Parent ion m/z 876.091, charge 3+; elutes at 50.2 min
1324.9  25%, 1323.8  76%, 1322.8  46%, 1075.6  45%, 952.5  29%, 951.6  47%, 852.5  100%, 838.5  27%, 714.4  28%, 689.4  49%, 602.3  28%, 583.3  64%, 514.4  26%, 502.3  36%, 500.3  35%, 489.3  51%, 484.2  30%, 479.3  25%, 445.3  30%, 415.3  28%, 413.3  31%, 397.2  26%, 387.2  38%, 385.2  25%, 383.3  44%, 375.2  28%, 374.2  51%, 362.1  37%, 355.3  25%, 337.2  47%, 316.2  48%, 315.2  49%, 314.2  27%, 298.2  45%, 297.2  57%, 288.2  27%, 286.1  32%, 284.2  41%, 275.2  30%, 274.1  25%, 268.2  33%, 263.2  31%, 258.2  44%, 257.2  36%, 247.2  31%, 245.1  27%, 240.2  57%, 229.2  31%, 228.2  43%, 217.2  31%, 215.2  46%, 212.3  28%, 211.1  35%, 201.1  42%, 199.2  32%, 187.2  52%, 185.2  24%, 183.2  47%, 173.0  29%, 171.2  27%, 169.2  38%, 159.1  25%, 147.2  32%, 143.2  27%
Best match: VGESEPPAAYTIMDDVVYSIDVQK (99%)
PTMs: none
Explained intensity: 31%
Bonds covered: 11 of 23
Taxon: Apis mellifera
Neutral mass: 2625.251 Da
Ion assignments: {"y7+": 852.5, "y10++": 583.3, "y3+": 374.2, "y4+": 489.3, "y6+": 689.4, "y8+": 951.6, "a3+": 258.2, "y2-H2O+": 257.2, "b5+": 502.3, "y1+": 147.2, "b3+": 286.1, "y2+": 275.2, "b5-H2O+": 484.2, "y8+ 13C": 952.5, "y5+": 602.3, "b9+ or b16++": 838.5, "y4++": 245.1, "b4-H2O+": 355.3}

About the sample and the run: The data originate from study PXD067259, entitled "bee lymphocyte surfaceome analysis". The biological material was derived from Apis mellifera. The sample: material: hemocytes; extract: cell-surface tryptic shaving peptides. Digestion was done with trypsin. Instrument: Orbitrap Exploris 240, HCD. Fragment m/z values are accurate only to about 0.5.